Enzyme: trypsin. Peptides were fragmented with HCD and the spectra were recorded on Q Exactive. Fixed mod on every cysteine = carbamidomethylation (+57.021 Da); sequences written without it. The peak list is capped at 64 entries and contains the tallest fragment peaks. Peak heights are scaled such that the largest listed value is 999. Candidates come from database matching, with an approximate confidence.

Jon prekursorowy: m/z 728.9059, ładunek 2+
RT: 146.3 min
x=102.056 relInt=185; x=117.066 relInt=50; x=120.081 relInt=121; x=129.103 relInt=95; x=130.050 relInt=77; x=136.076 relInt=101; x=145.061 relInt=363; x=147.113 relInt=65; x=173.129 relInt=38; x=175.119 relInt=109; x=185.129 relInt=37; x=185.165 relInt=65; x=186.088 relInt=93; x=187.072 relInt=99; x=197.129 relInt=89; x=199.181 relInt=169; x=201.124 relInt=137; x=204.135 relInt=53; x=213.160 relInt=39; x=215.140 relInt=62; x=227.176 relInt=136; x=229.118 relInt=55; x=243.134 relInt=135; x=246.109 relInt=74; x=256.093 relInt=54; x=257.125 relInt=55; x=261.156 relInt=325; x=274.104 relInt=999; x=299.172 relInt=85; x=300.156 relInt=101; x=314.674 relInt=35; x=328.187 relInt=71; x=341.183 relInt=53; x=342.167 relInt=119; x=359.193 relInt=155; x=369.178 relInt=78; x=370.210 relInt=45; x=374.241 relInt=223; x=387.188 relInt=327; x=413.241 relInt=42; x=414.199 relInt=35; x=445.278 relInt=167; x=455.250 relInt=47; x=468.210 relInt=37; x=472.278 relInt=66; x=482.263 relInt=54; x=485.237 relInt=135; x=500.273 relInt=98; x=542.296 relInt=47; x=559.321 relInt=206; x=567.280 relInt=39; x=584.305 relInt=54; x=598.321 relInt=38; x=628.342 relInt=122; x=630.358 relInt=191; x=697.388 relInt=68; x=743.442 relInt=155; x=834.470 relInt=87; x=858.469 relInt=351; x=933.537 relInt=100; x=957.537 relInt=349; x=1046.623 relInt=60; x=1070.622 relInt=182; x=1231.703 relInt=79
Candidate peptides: unassigned
Neutral mass: 1455.797 Da